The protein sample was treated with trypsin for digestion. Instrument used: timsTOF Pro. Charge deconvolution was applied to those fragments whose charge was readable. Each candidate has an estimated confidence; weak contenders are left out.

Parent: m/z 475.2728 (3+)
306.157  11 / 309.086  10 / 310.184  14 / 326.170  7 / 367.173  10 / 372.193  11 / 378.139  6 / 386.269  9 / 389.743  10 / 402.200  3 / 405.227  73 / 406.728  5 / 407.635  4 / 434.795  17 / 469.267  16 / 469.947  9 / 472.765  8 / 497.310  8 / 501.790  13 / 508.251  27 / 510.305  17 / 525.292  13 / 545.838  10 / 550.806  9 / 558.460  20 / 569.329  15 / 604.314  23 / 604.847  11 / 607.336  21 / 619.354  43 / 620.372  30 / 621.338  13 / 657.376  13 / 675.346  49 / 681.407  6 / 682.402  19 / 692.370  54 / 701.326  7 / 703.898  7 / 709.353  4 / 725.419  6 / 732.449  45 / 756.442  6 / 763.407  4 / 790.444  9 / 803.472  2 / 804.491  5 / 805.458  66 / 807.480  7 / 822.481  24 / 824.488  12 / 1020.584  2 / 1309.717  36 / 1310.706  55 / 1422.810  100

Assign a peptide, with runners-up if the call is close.
QEHLLALK(hib)VMR
Certainty: 0.90

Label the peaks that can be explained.
306.157 → y2
310.184 → y4++
367.173 → a3
378.139 → b3-NH3
405.227 → y3
469.267 → prec-H2O+++
501.790 → b8-NH3++
508.251 → b4
510.305 → b8++
604.314 → b5-NH3
619.354 → y4
621.338 → b5
675.346 → b6-NH3
692.370 → b6
732.449 → y5
803.472 → y6
805.458 → b7